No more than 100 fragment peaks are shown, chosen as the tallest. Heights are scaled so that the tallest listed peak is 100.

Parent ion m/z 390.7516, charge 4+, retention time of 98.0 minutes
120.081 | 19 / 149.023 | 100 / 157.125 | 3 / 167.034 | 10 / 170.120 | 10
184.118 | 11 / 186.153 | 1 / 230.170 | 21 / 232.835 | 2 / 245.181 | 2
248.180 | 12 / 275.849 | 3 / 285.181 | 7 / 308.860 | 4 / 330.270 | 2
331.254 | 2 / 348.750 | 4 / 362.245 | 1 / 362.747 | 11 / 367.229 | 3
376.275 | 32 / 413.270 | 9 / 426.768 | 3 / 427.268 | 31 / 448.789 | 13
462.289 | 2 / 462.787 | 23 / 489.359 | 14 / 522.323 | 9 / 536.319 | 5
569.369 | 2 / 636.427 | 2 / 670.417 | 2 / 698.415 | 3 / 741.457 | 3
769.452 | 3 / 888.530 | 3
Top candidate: [TMT6plex]-HK[TMT6plex]EAFLK[TMT6plex]
P(correct): 99%
PTMs: a TMT 6/10/11-plex tag on the N-terminus, a TMT 6/10/11-plex tag on K2 and a TMT 6/10/11-plex tag on K7; Chemical formula: C65[13C]12H125N14[15N]3O16; Monoisotopic mass: 1558.9804 Da; Backbone bonds with an ion: 6 of 6; From protein: Dihydrolipoyllysine-residue succinyltransferase component of 2-oxoglutarate dehydrogenase complex, mitochondrial (DLST, P36957)
Identified fragments:
376.28,y_1
489.36,y_2
245.18,y_2++
636.43,y_3
367.23,b_1
184.12,b_1++
362.75,b_2++
427.27,b_3++
285.18,b_3+++
462.79,b_4++
308.86,b_4+++
536.32,b_5++
120.08,imm. F
230.17,cleaved tag

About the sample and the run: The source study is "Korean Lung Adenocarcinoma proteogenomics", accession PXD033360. Organism(s): Homo sapiens. Digestion: trypsin. Fragmentation was carried out by HCD, with Q Exactive as the instrument.